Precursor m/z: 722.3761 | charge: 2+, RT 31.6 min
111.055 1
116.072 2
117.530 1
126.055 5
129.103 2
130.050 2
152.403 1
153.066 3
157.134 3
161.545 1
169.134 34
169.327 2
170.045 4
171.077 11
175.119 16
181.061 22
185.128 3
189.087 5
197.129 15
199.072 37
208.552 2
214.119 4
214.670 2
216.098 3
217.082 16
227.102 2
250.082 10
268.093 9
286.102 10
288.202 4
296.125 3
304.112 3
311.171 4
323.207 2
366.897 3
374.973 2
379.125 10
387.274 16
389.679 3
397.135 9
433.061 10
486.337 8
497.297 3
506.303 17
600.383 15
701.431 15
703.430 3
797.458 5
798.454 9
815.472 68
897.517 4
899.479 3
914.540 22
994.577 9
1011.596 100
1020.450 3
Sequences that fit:
1. ESSEPVNTNVVLR (99%)
Mods: none
Calculated monoisotopic mass: 1442.7365 Da
Mass error: +0.8 ppm
Protein match: Neuronal acetylcholine receptor subunit alpha-9 (CHRNA9, Q9UGM1)
Precursor neutral mass: 1442.738 Da
Order not fixed by the main ion series: E1-S2
Identified fragments: 169.134 internal PV-CO, 175.119 y(1), 189.087 a(2), 197.129 internal PV, 199.072 b(2)-H2O, 214.119 internal VN, 216.098 internal NT, 217.082 b(2), 227.102 internal EP, 286.102 b(3)-H2O, 288.202 y(2), 304.112 b(3), 311.171 internal PVN, 387.274 y(3), 486.337 y(4), 497.297 y(9)-H2O++, 506.303 y(9)++, 600.383 y(5), 701.431 y(6), 797.458 y(7)-H2O, 798.454 y(7)-NH3, 815.472 y(7), 897.517 y(8)-NH3, 914.540 y(8), 994.577 y(9)-NH3, 1011.596 y(9)

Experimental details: Sample from Homo sapiens. The technique used to fragment the peptides was HCD.